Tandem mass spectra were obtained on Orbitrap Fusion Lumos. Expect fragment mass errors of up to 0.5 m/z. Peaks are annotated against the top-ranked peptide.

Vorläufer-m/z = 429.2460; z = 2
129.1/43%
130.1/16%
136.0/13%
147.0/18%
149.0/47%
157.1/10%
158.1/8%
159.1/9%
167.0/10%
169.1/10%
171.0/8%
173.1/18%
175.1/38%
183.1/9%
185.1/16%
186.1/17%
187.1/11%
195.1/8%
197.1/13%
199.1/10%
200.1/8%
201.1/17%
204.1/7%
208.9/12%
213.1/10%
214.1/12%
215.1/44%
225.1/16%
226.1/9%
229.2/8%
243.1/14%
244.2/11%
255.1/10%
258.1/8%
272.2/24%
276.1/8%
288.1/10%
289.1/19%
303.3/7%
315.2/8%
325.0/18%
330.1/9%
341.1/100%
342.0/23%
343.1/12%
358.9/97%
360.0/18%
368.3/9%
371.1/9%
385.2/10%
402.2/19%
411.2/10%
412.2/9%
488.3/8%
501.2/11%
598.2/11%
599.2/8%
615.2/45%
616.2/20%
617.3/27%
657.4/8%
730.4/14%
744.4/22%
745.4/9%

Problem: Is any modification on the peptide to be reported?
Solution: No reportable modification.

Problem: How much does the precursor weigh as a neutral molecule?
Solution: With 1.00728 as the proton mass, (m/z − 1.00728) × 2 = 856.477 Da.

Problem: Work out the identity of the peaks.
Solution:
175.1	y1
289.1	y2
402.2	y3
501.2	y4
615.2	y5
744.4	y6
243.1	b2
157.1	y1-H2O
385.2	y3-NH3
225.1	b2-H2O
215.1	a2
616.2	y5+i
745.4	y6+i

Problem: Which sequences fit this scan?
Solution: LENVLNR
Estimated confidence: 90%
Other possibilities: LSGAK(+42.01)SPR 5%
Different peptides fit this precursor.

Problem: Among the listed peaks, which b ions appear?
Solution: b2.

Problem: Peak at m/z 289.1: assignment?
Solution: For m/z 289.1, the assignment is y2: the last 2 residues (NR), charge 1+.

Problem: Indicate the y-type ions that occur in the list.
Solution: y1, y2, y3, y4, y5 and y6.